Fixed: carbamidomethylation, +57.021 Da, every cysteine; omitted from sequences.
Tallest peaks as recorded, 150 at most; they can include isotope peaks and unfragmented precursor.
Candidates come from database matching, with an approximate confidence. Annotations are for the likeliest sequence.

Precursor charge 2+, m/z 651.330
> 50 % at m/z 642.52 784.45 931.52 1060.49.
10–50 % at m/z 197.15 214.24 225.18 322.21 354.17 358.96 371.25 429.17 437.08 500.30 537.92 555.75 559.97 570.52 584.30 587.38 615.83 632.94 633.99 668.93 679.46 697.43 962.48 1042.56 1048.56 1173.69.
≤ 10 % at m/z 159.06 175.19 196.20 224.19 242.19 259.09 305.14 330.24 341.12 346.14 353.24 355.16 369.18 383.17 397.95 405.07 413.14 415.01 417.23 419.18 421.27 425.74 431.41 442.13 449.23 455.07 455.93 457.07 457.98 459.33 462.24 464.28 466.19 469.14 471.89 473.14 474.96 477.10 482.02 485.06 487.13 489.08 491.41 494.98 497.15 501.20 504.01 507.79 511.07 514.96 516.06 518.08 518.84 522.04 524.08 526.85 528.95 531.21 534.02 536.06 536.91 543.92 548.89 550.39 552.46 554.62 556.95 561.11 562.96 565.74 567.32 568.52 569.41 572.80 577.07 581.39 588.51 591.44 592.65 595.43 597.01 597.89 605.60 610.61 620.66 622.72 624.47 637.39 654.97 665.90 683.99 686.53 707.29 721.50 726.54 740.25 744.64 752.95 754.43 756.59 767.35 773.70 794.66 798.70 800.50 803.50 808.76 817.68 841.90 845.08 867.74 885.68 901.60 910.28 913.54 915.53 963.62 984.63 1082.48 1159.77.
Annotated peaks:
- 1060.49: y8
- 784.45: y6
- 642.52: prec-H2O^2+
- 931.52: y7
- 322.21: y2
- 584.30: y4
- 697.43: y5
- 962.48: b8-H2O
- 354.17: b3-NH3
- 587.38: y9^2+ or b5-H2O
- 1173.69: y9
- 679.46: y5-H2O
- 225.18: b2-NH3
- 1042.56: y8-H2O
- 500.30: b4-H2O
- 214.24: a2
- 371.25: b3
- 353.24: b3-H2O
- 224.19: b2-H2O
- 567.32: y4-NH3
- 242.19: b2
- 963.62: b8-H2O isotope
- 175.19: y1
Rank 1: QLEFSLFDFR
P(correct): 0.99
Modifications: none; Calculated monoisotopic mass: 1300.6452 Da; Explained intensity: 43%; Backbone bonds with an ion: 8 of 9; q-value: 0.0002; Observed mass: 1300.645 Da

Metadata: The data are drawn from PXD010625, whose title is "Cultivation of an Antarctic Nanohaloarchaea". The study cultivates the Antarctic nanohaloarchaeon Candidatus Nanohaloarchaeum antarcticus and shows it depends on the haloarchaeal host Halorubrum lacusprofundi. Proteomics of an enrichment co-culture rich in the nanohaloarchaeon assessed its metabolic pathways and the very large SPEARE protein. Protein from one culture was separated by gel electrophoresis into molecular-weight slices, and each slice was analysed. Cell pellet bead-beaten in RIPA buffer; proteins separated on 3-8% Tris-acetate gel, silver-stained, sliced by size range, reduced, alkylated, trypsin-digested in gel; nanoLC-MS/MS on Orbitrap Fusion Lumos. Recorded for this sample: run type: fraction series; organism: Candidatus Nanohaloarchaeum antarcticus with Halorubrum lacusprofundi (enrichment co-culture); material: cells (whole cell protein extract); extract: SDS-PAGE gel slice, in-gel trypsin digest; fraction: gel slice 52-95 kDa. Digestion protease: trypsin. Measurements were performed with Orbitrap Fusion Lumos as the instrument. Fragments were measured at unit resolution, so match them within 0.5 m/z.